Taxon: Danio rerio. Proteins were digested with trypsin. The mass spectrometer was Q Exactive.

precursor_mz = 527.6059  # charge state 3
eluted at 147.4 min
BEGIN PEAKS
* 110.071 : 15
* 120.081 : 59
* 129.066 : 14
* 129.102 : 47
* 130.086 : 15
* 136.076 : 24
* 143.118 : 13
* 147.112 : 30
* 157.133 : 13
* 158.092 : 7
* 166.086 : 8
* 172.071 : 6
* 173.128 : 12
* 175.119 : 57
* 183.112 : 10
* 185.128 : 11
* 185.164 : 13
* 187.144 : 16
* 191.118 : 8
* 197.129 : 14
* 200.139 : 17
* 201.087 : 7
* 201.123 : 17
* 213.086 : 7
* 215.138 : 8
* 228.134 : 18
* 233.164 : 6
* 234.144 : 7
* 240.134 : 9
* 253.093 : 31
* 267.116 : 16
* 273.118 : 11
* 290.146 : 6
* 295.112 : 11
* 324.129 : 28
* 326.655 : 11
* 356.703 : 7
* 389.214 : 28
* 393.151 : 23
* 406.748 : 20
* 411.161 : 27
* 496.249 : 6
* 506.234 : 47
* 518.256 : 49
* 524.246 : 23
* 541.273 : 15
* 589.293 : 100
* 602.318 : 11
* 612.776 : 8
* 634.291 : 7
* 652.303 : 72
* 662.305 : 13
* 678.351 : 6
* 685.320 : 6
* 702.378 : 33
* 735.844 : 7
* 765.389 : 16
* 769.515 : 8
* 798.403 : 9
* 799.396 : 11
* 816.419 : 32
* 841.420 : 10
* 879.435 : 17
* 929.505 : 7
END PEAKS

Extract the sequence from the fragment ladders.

The precursor at m/z 527.6059 with charge 3+ has a neutral mass of 1579.796 Da.

Start at 19.018 (water plus a proton) and follow the y series from the C-terminus:
y1 175.119: +156.101 = R
y2 290.146: +115.027 = D
y3 389.214: +99.068 = V
y4 518.256: +129.042 = E
y5 589.293: +71.037 = A
y6 702.378: +113.085 = L/I
y7 816.419: +114.041 = N
y8 929.505: +113.086 = L/I
Intact peptide (MH+) less the final y ion: 651.30 = a stretch that the mass alone does not identify

With a proton (1.007) as the starting point, the b ladder from the N-terminus reads:
b2 253.093: +252.086 = possibly D + H (order not shown)
b3 324.129: +71.036 = A
b4 411.161: +87.032 = S
b5 524.246: +113.085 = L/I
b6 652.303: +128.057 = Q
b7 765.389: +113.086 = L/I
b8 879.435: +114.046 = N

These singly charged ions give only part of the sequence: {252.086}ASLQLNLAEVDR. L is written for L/I.

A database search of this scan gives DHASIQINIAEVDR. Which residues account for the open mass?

Gap 252.086 -> DH (252.086)
Total: 1579.795 Da calculated, 1579.796 Da from the precursor.

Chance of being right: 0.99
Peak annotations:
589.293 → y5
652.303 → b6
175.119 → y1
518.256 → y4
506.234 → b5-H2O
702.378 → y6
816.419 → y7
253.093 → b2
324.129 → b3
389.214 → y3
411.161 → b4
393.151 → b4-H2O
524.246 → b5
228.134 → internal-IN
200.139 → internal-IN-CO
201.123 → internal-SI
879.435 → b8
765.389 → b7
110.071 → imm H
157.133 → internal-IA-CO
173.128 → internal-SI-CO
273.118 → y2-NH3
185.128 → internal-IA
326.655 → b6++
799.396 → y7-NH3
183.112 → internal-SI-H2O
798.403 → y7-H2O
929.505 → y8
201.087 → internal-AE
158.092 → y1-NH3
634.291 → b6-H2O
290.146 → y2
496.249 → a5